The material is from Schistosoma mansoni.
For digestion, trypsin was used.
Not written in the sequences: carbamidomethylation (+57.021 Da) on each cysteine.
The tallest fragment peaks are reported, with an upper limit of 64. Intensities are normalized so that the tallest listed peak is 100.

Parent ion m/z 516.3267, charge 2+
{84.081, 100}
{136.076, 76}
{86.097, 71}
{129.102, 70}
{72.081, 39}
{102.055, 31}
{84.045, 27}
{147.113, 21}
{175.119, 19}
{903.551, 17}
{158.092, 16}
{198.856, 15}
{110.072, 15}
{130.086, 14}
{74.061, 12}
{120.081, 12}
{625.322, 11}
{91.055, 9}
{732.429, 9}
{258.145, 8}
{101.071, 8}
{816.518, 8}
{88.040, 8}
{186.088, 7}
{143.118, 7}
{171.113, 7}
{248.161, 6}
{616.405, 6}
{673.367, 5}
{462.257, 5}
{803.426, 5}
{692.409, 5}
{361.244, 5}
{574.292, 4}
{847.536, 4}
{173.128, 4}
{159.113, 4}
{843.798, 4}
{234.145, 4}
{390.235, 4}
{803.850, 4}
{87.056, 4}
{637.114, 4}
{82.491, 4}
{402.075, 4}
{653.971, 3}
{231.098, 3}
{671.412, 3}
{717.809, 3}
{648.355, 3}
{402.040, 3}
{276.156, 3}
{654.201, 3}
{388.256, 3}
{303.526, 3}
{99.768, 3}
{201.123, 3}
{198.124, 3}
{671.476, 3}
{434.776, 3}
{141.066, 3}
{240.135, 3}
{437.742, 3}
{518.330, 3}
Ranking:
1) KSSIVGVLTK - 0.99
Theoretical neutral mass: 1030.6386 Da | Error: +0.2 ppm | Matched intensity: 48% | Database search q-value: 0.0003 | Source protein: Putative peptide chain release factor (G4VBH6) | Residues: 44-53 | Protein's organism: Schistosoma mansoni | Observed mass: 1030.639 Da | Residues the ladder does not order: S3-I4, V5-V7
Peak annotations:
- Imm-V, 72.08
- Imm-T, 74.06
- Imm-K-NH3, 84.08
- Imm-L/I, 86.10
- y1-H2O, 129.10
- y1-NH3, 130.09
- y1, 147.11
- b2-H2O, 198.12
- y2, 248.16
- y3, 361.24
- y6, 616.41
- b7, 671.41
- y8, 816.52
- y9, 903.55